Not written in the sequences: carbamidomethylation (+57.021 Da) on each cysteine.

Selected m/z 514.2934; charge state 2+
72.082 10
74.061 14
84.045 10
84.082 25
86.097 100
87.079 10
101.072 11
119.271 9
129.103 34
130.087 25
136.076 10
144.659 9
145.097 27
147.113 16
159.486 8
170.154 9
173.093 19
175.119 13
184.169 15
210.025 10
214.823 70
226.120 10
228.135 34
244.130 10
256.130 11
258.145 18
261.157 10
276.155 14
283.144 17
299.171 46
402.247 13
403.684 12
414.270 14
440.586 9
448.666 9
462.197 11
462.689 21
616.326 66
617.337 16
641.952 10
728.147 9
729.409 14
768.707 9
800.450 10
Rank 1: INAIPKDEK, 0.98
PTMs: none
Molecular formula: C45H78N12O15
Precursor error: +1.3 ppm
Matched intensity: 50%
Bond coverage: 5 of 8
Protein: Importin beta-like protein KAP120 (KAP120, Q02932)
Location: 82-90
Protein's organism: Saccharomyces cerevisiae
Neutral mass: 1026.572 Da
Residues the ladder does not order: I1-N2, P5-D7
Ion assignments: 147.113 y1 | 276.155 y2 | 616.326 y5 | 729.409 y6 | 800.450 y7 | 228.135 b2 | 299.171 b3 | 129.103 y1-H2O | 130.087 y1-NH3 | 258.145 y2-H2O | 244.130 KD internal | 84.045 imm. E-H2O | 84.082 imm. K-NH3 | 86.097 imm. L/I

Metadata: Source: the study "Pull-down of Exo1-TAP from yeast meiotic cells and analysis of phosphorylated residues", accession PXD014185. Sampled organism(s): Saccharomyces cerevisiae. Proteolysis: trypsin. The measurements used Q Exactive HF-X as the mass spectrometer and HCD for fragmentation.